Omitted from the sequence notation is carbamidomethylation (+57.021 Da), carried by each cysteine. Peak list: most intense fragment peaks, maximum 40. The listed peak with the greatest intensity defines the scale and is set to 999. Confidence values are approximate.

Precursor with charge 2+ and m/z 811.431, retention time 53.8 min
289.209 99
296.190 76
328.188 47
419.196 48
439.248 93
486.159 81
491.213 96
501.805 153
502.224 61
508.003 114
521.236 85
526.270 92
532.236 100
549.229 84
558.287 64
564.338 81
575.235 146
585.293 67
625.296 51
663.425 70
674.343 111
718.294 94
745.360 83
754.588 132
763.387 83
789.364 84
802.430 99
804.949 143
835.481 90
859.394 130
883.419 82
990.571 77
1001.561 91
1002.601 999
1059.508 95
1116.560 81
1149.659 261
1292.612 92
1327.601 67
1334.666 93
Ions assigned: y5+ (663.425) | y8+ +PLE (1002.601) | y8++ (501.805) | y9+ +F (1149.659) | b12+ (1334.666) | prec-H2O++ (802.430)
Proposed peptide: AEASNFPLEVLYLR
Estimated confidence: fairly high, 90%
Mods: none
Elemental formula: C75H116N18O22
Matched intensity: 36%
Source protein: ATP phosphoribosyltransferase (hisG, A0A1M5SSD8)
Position in protein: 38-51
Order not shown by the fragments: A1-N5, P7-E9, V10-Y12, L13-R14

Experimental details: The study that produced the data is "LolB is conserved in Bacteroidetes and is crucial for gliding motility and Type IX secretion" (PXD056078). Derived from Flavobacterium johnsoniae. Digested with trypsin. Instrument = timsTOF Pro.